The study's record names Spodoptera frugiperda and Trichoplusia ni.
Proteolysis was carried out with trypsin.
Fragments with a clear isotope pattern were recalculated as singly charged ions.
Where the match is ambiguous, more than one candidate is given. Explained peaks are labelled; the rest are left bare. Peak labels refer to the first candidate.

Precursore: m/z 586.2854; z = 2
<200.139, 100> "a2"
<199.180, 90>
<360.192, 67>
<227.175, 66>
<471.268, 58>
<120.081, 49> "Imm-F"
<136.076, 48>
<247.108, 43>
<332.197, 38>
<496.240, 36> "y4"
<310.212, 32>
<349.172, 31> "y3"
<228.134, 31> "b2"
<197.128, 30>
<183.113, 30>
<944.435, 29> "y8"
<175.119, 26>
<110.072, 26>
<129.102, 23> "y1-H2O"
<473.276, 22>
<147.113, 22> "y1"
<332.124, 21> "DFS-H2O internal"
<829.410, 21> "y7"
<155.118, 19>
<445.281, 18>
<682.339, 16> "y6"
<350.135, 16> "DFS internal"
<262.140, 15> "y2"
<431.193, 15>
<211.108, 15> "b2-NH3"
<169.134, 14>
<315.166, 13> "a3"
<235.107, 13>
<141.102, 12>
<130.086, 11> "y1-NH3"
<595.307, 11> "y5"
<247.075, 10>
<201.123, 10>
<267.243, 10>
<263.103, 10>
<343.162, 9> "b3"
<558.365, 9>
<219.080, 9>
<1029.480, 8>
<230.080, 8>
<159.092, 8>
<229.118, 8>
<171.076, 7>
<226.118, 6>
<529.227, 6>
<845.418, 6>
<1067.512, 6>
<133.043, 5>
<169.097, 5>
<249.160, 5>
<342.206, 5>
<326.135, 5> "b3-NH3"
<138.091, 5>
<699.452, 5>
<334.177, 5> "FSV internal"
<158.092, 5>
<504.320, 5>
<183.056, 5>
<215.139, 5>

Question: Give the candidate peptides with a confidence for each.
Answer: NLDFSVFSDK (0.99)

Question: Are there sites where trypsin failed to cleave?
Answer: No missed sites.